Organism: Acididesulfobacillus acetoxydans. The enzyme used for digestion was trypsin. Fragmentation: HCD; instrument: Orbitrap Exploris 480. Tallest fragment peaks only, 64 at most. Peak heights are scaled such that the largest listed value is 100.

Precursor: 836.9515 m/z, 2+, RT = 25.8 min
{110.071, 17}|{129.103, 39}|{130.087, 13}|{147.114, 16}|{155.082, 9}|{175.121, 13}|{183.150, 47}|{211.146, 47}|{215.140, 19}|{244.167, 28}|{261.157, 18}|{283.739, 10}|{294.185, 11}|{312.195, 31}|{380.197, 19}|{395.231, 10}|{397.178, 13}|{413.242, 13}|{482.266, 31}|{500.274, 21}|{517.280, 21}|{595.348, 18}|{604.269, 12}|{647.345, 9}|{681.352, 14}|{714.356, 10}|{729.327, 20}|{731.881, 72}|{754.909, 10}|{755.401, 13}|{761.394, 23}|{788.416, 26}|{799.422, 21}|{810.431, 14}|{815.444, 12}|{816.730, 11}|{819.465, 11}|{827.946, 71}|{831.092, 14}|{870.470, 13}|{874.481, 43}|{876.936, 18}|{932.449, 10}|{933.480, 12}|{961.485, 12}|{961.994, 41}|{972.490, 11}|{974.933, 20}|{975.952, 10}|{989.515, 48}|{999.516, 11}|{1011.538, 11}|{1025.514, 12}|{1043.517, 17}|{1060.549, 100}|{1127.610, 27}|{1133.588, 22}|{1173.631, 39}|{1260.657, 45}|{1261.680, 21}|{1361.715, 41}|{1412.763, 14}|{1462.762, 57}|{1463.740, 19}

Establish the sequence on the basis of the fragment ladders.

Taking the precursor at m/z 836.9515 with its charge of 2+, we get a neutral mass of 1671.888 Da.

y ions: C-terminus first, starting mass water plus a proton (19.018):
y1 147.114: +128.096 = K
y2 261.157: +114.043 = N
y ion 647.345: +386.188 = a gap, left open
y ion 761.394: +114.049 = N
y ion 874.481: +113.087 = L/I
y ion 989.515: +115.034 = D
y ion 1060.549: +71.034 = A
y ion 1173.631: +113.082 = L/I
y ion 1260.657: +87.026 = S
y ion 1361.715: +101.058 = T
y ion 1462.762: +101.047 = T
What is left from the last y ion to MH+: 210.13 = a mass that would fit L/I + P

b series, reading in from the N-terminus, initial value a proton (1.007):
b2 211.146: +210.139 = a mass that would fit L/I + P
b3 312.195: +101.049 = T
b4 413.242: +101.047 = T
b5 500.274: +87.032 = S
b ion 799.422: +299.148 = a mass that would fit L/I + W

Partial sequence: <gap 210.139>TTSLADLN<gap 386.188>NK. Any L could be I.

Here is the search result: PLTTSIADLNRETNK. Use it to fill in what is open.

- PL: calculated 210.137, observed 210.139
- RET: calculated 386.191, observed 386.188
Whole peptide: calculated 1671.879 Da, measured 1671.888.

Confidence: 99%
Fragment matches: 129.103 (y1-H2O), 130.087 (y1-NH3), 147.114 (y1), 183.150 (a2), 211.146 (b2), 215.140 (int LT), 261.157 (y2), 294.185 (b3-H2O), 312.195 (b3), 395.231 (b4-H2O), 413.242 (b4), 482.266 (b5-H2O), 500.274 (b5), 595.348 (b6-H2O), 647.345 (y5), 681.352 (y12 2+), 731.881 (y13 2+), 761.394 (y6), 788.416 (y14 2+), 799.422 (b8), 827.946 (precursor-H2O 2+), 874.481 (y7), 972.490 (y8-NH3), 989.515 (y8), 1043.517 (y9-NH3), 1060.549 (y9), 1173.631 (y10), 1260.657 (y11), 1361.715 (y12), 1412.763 (b13), 1462.762 (y13)